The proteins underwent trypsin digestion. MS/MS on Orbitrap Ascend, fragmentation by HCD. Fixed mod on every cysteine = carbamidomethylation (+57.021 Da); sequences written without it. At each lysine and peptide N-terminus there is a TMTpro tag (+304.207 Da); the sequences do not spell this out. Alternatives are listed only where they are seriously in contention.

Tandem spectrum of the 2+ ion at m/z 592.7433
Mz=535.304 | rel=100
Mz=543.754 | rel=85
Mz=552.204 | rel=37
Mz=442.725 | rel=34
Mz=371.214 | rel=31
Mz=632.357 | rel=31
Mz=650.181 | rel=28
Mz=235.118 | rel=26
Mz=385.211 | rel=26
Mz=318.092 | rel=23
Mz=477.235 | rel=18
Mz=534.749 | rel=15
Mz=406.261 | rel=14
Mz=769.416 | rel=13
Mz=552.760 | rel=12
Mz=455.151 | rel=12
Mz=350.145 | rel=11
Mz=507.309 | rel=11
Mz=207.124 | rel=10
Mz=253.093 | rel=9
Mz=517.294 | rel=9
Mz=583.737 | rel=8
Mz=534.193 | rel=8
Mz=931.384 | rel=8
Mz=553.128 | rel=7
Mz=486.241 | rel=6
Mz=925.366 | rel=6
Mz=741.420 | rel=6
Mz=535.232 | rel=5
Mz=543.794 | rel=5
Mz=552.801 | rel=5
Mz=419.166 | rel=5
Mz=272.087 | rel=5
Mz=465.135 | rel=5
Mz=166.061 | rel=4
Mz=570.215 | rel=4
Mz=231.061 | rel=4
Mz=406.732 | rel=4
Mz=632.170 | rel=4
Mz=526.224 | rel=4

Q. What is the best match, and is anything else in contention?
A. TEPHDS[Phospho]D (0.99)

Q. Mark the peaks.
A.
  207.124 internal PH-CO
  235.118 internal PH
  253.093 internal HD
  318.092 y3-H3PO4
  350.145 internal PHD
  385.211 b4++
  406.261 b1
  442.725 b5++
  455.151 y4-H3PO4
  477.235 b6-H3PO4++
  507.309 a2
  517.294 b2-H2O
  526.224 b6++
  535.304 b2
  543.754 parent-H3PO4++
  552.204 y5-H3PO4
  553.128 y4
  583.737 parent-H2O++
  632.170 y5-H2O
  632.357 b3
  650.181 y5
  741.420 a4
  769.416 b4